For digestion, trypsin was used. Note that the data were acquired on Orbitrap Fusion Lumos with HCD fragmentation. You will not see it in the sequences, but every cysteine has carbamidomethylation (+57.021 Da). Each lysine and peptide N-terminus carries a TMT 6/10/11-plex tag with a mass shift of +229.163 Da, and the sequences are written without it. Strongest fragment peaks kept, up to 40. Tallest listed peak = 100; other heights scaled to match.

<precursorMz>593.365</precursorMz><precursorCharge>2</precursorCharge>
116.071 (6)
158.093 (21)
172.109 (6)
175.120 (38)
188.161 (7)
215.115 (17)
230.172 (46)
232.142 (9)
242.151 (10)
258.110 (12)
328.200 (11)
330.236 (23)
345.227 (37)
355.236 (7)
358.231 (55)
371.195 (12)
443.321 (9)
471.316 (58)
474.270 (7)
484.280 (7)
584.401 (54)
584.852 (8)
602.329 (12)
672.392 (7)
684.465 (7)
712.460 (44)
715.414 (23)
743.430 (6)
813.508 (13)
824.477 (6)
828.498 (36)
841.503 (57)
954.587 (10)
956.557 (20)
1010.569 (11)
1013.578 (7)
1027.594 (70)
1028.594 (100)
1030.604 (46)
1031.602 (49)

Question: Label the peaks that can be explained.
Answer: {"y1-NH3": 158.09, "y1": 175.12, "y2-NH3": 215.12, "intact tag": 230.17, "y2": 232.14, "int LQ": 242.15, "int QE": 258.11, "y3-NH3": 328.20, "a1": 330.24, "y3": 345.23, "int LLQ": 355.24, "b1": 358.23, "int LQE": 371.20, "a2": 443.32, "b2": 471.32, "y4": 474.27, "int LLQE": 484.28, "b3": 584.40, "precursor-NH3^2": 584.85, "y5": 602.33, "a4": 684.47, "b4": 712.46, "y6": 715.41, "a5": 813.51, "b5-NH3": 824.48, "y7": 828.50, "b5": 841.50, "b6": 954.59}

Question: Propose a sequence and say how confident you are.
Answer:
1) QLLQELGR [99%]

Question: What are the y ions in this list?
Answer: y1, y2, y3, y4, y5, y6 and y7.

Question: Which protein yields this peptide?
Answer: RNA polymerase sigma factor SigA (sigA, B8FTY1), residues 229 to 236.